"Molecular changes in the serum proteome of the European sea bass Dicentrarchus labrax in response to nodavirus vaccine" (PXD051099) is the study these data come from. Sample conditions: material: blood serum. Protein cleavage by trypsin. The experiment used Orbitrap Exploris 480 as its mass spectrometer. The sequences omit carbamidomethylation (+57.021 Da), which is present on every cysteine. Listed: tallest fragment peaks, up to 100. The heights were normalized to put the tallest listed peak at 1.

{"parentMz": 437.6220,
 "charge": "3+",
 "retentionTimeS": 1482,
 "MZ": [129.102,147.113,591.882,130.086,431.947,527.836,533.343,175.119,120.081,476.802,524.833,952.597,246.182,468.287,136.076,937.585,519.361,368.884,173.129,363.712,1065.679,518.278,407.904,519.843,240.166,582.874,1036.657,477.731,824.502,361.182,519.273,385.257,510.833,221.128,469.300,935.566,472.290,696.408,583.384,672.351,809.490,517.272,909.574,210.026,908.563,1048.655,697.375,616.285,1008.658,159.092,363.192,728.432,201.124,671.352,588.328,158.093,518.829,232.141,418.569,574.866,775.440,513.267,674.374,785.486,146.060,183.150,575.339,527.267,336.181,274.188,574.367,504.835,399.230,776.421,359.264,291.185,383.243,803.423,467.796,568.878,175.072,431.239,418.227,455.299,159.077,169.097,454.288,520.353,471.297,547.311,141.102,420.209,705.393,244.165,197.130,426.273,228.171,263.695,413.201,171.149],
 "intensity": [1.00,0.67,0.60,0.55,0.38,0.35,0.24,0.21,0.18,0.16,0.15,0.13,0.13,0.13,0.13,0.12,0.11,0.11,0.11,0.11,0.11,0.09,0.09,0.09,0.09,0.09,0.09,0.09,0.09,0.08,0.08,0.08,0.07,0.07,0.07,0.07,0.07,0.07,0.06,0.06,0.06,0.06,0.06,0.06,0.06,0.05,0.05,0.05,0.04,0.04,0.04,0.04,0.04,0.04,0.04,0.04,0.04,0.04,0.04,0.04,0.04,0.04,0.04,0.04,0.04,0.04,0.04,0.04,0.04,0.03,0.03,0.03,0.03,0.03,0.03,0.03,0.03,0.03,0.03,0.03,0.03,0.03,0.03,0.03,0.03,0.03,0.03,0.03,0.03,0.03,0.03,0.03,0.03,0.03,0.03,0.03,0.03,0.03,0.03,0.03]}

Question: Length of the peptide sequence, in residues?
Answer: Peptide length = 11 residues.

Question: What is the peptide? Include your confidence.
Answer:
  KKLRPLSELVK, 99%

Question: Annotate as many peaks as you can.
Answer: b2^2+ (129.102), y1-NH3 (130.086), y1 (147.113), LS-CO internal (173.129), LS internal (201.124), y2-H2O (228.171), y2 (246.182), b4^2+ (263.695), y3 (359.264), p-NH3^3+ (431.947), b8-H2O^2+ (467.796), b8-NH3^2+ (468.287), y8^2+ (471.297), b8^2+ (476.802), y9-H2O^2+ (518.829), b9-NH3^2+ (524.833), y9^2+ (527.836), b9^2+ (533.343), b10-NH3^2+ (574.367), b10-NH3^2+ iso1 (574.866), y5 (575.339), b10^2+ (582.874), y10^2+ (591.882), b8-NH3 (935.566), b8 (952.597), y9-H2O (1036.657), b9-NH3 (1048.655), b9 (1065.679)

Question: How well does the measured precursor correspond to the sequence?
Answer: Calculated m/z 437.6221 implies an error of -0.3 ppm.

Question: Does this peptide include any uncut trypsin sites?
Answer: Number missed: 2, directly after K1 and K2.

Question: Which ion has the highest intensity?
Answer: Assignment for m/z 129.102: b2^2+, i.e. the first 2 residues (KK), charge 2+.

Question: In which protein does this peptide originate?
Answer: Complement component C7 (c7a, A0A8C4FDD5), residues 462 to 472.